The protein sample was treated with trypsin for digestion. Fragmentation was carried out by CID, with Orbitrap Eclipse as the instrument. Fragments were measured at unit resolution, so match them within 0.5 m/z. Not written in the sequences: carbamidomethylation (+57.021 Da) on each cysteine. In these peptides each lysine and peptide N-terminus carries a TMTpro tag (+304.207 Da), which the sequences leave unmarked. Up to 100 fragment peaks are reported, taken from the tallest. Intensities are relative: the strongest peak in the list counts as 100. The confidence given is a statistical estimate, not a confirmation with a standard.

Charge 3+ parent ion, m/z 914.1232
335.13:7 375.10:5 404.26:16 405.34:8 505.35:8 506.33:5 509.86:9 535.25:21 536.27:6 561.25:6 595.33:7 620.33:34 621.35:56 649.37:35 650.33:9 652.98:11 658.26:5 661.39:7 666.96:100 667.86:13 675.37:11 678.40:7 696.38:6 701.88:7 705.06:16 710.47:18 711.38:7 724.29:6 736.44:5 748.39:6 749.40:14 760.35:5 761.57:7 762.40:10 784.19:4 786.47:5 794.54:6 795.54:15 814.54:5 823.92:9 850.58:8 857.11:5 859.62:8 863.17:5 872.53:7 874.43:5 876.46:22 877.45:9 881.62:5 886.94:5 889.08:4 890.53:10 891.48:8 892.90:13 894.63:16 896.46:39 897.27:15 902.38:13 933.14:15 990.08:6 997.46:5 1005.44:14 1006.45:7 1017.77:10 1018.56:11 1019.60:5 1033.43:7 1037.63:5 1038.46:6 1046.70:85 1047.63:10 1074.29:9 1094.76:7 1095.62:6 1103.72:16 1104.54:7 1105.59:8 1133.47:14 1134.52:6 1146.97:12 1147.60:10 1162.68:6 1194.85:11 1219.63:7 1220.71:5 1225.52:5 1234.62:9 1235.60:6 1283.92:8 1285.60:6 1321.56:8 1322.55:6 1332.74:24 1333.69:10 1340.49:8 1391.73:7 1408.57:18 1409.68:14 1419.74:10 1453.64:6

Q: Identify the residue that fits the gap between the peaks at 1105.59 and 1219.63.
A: Between the peaks lies a gap of 114.04, matching asparagine (N), for which the residue mass is 114.04.

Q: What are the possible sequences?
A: ELQSQQSNISSTQENLNSLCR
Reliability: 99%
Lower-ranked matches: none

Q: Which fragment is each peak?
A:
  335.13 y2
  535.25 y4
  536.27 y4+i
  649.37 y5
  650.33 y5+i
  661.39 y11^2
  666.96 b9^2
  675.37 b3
  705.06 y12^2
  710.47 b10^2
  761.57 y13^2
  762.40 y6 or b4
  795.54 b12-H2O^2
  872.53 b5-H2O
  876.46 y7
  877.45 y7+i
  890.53 b5
  933.14 b14^2
  1005.44 y8
  1006.45 y8+i
  1018.56 b6
  1019.60 b6+i
  1033.43 y18^2
  1046.70 b16^2
  1103.72 b17^2
  1105.59 b7
  1133.47 y9
  1134.52 y9+i
  1146.97 b18^2
  1219.63 b8
  1220.71 b8+i
  1234.62 y10
  1235.60 y10+i
  1283.92 b20^2
  1321.56 y11
  1322.55 y11+i
  1332.74 b9
  1333.69 b9+i
  1408.57 y12
  1409.68 y12+i
  1419.74 b10

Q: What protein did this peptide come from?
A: Nesprin-1 (SYNE1, Q8NF91), residues 2348 to 2368.

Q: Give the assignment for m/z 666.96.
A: Assignment for m/z 666.96: b9^2, i.e. the first 9 residues (ELQSQQSNI), charge 2+.

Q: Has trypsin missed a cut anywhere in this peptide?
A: No.

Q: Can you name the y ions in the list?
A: y2, y4, y5, y7, y8, y9, y10, y11, y12, y13 and y18.